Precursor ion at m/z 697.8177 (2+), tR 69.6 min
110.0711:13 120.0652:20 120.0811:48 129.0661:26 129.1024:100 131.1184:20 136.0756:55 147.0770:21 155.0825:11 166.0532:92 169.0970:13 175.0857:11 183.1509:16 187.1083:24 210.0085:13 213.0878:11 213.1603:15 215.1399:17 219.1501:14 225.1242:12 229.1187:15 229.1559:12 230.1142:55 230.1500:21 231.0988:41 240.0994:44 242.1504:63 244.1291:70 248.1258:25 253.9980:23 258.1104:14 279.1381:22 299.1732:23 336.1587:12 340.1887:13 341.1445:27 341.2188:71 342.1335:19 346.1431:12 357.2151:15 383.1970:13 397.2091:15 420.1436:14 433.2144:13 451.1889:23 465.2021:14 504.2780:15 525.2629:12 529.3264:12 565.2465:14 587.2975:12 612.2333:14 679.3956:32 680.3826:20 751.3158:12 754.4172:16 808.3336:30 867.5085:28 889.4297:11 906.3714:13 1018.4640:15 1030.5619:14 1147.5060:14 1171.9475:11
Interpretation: LQYC[Carbamidomethyl]GEGPIEQT [secure, 99%]
Modifications: carbamidomethylation on C4; Molecular formula: C59H91N15O22S; Monoisotopic mass: 1393.6184 Da; Bonds covered: 7 of 11; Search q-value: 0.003; From protein: Uncharacterized protein LOC767682 (sb:cb283, Q08CQ0); Protein positions: 245-256; Organism: Danio rerio; Observed mass: 1393.621 Da
Labelled peaks: y1 = 120.0652 | immonium Y = 136.0756 | b2-NH3 = 225.1242 | y2-H2O = 230.1142 | y2-NH3 = 231.0988 | b2 = 242.1504 | y2 = 248.1258 | internal PIE = 340.1887 | internal GEGP = 341.1445 | internal EGPI = 397.2091 | b4 = 565.2465 | y5 = 587.2975 | b6 = 751.3158 | b7 = 808.3336 | b9 = 1018.4640 | b10 = 1147.5060

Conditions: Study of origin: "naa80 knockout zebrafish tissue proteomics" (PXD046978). Material from Danio rerio was analysed. Experimental condition: material: gut; genotype: wild type. The protease here was trypsin. Fragmentation by HCD; spectra measured on Orbitrap Exploris 480.